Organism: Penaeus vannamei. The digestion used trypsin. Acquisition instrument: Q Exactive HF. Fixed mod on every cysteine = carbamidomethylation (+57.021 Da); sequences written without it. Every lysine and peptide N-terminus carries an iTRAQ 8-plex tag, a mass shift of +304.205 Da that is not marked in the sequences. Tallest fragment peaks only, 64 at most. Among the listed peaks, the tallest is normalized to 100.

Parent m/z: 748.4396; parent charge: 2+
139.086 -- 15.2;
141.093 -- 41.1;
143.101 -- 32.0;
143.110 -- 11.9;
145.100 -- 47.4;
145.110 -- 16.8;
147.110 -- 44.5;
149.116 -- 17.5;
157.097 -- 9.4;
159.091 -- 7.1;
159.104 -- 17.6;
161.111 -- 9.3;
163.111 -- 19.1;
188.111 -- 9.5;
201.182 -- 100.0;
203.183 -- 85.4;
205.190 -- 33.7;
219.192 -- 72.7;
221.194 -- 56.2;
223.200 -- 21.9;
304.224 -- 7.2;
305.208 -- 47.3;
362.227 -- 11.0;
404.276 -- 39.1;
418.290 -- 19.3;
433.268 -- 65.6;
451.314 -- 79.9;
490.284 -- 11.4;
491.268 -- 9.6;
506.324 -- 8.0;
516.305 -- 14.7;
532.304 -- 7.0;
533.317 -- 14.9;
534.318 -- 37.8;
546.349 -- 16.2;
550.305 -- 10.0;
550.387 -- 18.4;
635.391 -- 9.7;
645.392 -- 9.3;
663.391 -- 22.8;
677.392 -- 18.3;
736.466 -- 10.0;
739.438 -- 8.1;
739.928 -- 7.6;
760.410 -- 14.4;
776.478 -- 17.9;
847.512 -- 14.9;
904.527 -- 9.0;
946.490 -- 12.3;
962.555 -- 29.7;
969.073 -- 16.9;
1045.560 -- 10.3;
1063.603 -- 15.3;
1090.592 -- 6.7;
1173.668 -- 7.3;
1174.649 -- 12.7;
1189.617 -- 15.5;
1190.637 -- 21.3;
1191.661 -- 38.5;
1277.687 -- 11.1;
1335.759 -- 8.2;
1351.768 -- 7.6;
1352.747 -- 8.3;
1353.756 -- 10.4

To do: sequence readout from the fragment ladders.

With m/z 748.4396 and charge 2+, the precursor has a neutral mass of 1494.865 Da.

Beginning at water plus a proton (19.018), read the y ions from the C-terminus:
y1 451.314: +432.296 = K(+304.21)
y2 550.387: +99.073 = V
y3 736.466: +186.079 = W
y5 962.555: +226.089 = a gap that could be E + P
y6 1063.603: +101.048 = T
Remainder from the last y ion to MH+: 432.27 = Q with the terminal +304.21

The b ions, taken from the N-terminus, build up from a proton (1.007):
b1 433.268: +432.261 = Q with the terminal +304.21
b2 534.318: +101.050 = T
b4 760.410: +226.092 = a gap that could be E + P
b5 946.490: +186.080 = W
b6 1045.560: +99.070 = V
Spacing between the final b ion and MH+ minus water: 432.30 = K(+304.21)

What the steps support is QT(226.092 Da)WVK; they leave the rest open.

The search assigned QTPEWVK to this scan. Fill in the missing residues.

The gap of 226.092 is PE, calculated 226.095.
Total: 1494.866 Da calculated, 1494.865 Da from the precursor.

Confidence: probable, 95%
Annotated peaks: 451.314 y1 +K | 550.387 y2 +V | 736.466 y3 +W | 962.555 y5 +PE | 1063.603 y6 +T | 532.304 y6²⁺ | 433.268 b1 +Q | 534.318 b2 +T | 760.410 b4 +PE | 946.490 b5 +W | 1045.560 b6 +V | 516.305 b2-H2O | 506.324 a2 | 739.438 precursor-H2O²⁺ | 739.928 precursor-NH3²⁺ | 159.091 immonium W